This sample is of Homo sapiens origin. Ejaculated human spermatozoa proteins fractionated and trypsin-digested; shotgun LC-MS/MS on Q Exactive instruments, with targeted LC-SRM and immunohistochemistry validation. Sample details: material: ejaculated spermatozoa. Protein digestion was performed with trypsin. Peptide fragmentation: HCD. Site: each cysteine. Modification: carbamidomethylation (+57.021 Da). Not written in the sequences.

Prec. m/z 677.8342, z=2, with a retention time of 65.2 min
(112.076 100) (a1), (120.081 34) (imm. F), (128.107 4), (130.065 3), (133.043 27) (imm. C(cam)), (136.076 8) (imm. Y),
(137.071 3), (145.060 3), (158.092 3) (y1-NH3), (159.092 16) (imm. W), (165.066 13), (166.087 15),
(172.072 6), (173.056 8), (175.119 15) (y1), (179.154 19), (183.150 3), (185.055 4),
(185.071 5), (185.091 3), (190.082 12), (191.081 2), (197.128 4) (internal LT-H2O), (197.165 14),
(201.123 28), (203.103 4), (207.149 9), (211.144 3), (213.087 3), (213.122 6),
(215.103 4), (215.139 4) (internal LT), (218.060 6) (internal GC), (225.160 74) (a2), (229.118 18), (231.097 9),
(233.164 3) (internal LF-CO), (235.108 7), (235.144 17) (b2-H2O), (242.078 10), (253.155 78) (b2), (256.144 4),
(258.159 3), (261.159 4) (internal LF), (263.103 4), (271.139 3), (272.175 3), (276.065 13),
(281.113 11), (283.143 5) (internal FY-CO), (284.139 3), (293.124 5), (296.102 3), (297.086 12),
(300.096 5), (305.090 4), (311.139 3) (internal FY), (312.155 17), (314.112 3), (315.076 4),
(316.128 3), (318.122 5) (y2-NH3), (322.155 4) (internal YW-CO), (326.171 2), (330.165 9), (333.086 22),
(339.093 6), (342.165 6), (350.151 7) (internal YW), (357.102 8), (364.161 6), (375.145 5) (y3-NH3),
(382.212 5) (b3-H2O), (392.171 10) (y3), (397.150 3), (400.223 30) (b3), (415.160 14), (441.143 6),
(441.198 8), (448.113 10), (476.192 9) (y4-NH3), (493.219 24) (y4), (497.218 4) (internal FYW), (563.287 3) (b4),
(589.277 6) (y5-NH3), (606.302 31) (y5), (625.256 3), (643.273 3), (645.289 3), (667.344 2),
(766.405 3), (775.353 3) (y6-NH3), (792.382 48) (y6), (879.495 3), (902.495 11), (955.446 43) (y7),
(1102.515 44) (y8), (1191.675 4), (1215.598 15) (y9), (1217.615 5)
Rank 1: [Acetyl]-PLFYWLTGCR [99%]
Modified residues: acetylation on the N-terminus
Theoretical neutral mass: 1353.6540 Da
Share of listed intensity explained: 61%
Backbone bonds with an ion: 8 of 9
Protein's organism: Homo sapiens
Measured neutral mass: 1353.654 Da
Order not shown by the fragments: G8-C9